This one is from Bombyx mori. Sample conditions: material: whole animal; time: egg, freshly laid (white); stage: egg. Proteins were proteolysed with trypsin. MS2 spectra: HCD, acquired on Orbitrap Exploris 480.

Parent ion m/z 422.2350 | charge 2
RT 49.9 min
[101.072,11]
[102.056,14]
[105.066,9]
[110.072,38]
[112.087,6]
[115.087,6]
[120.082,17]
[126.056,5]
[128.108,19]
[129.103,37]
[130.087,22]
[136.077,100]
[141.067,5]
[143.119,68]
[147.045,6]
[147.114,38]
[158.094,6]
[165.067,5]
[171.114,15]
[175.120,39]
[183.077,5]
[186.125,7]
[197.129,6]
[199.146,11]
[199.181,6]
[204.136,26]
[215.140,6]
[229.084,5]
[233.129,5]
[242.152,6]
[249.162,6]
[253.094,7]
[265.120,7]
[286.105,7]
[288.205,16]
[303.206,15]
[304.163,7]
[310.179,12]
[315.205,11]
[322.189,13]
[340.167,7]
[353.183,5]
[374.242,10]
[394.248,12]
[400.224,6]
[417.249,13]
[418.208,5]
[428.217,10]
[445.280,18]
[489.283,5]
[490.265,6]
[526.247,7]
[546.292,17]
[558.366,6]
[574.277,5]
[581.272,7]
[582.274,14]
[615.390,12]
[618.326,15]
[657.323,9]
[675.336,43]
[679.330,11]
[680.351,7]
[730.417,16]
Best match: [+42.0106]-ADGAINLK (long shot)
Annotation:
y1-H2O 129.103
y1-NH3 130.087
y1 147.114
b2 229.084
b3 286.105
y3 374.242
y5 558.366
y6 615.390
y7 730.417